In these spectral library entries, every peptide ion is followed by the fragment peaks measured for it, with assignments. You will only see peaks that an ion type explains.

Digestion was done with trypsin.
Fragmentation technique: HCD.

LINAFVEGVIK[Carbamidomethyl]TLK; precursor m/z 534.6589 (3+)
147.112, 14 y1 | 158.092, 24 NA-CO internal | 186.088, 24 NA internal | 187.070, 5 EG internal | 191.117, 6 AF-CO internal | 199.180, 100 a2 | 201.123, 7 VE-CO internal | 215.137, 3 TL internal
219.113, 5 AF internal | 219.149, 19 FV-CO internal | 227.175, 18 b2 | 228.133, 7 IN internal | 229.117, 4 VE internal | 247.144, 7 FV internal | 286.140, 6 VEG internal | 299.171, 6 INA internal
333.155, 53 NAF internal | 341.217, 6 b3 | 361.243, 6 y3 | 412.258, 4 b4 | 432.223, 6 NAFV internal | 546.361, 23 y4 | 595.862, 7 y10++ | 659.443, 25 y5
758.503, 5 y6 | 815.535, 48 y7 | 926.559, 7 y8-H2O | 944.574, 65 y8 | 1043.638, 32 y9 | 1044.648, 34 y9 isotope | 1190.714, 14 y10
Match probability: 90%